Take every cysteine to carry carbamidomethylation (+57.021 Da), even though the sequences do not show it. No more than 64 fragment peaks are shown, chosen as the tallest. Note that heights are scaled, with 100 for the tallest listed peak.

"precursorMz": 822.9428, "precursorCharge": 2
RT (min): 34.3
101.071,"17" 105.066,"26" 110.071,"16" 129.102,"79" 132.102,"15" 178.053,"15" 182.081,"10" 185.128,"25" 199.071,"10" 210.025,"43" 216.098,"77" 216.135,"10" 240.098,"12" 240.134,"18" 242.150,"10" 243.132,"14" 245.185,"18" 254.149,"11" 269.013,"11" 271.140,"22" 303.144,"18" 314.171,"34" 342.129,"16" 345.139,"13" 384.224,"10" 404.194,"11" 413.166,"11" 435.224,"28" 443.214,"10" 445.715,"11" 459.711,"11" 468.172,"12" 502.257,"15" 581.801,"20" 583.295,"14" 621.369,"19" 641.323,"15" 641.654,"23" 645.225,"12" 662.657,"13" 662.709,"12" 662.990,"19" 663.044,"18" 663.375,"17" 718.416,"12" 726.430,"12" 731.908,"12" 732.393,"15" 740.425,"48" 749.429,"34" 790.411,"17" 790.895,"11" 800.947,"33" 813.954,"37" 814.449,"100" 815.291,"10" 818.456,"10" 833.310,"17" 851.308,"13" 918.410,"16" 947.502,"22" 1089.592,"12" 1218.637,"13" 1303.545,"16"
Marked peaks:
ion	m/z
y1	132.102
y6	732.393
y9	1089.592
y10	1218.637
b2	185.128
b3	314.171
y2-H2O	242.150
y2-NH3	243.132
Imm-Q	101.071
Sequence: IAEIEKQTKEQSQL (confidence 0.85)
Modifications: none; Chemical formula: C70H121N19O26; Calculated monoisotopic mass: 1643.8730 Da; Precursor mass error: -1.2 ppm; Intensity explained: 12%; Protein: Pre-mRNA-processing-splicing factor 8 (PRPF8, Q6P2Q9); Position in protein: 2026-2039; Species: Homo sapiens; Observed mass: 1643.871 Da; Peptide ends: one end was not made by the enzyme

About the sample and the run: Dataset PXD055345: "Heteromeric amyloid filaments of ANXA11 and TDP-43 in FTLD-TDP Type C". Sample organism: Homo sapiens. Sample details: material: prefrontal cortex, sarkosyl-insoluble filament extract; clinical group: FTLD-TDP type C; extract: sarkosyl-insoluble, chymotrypsin digest; fraction: 1. Proteins were proteolysed with chymotrypsin. MS/MS on Q Exactive Plus, fragmentation by HCD.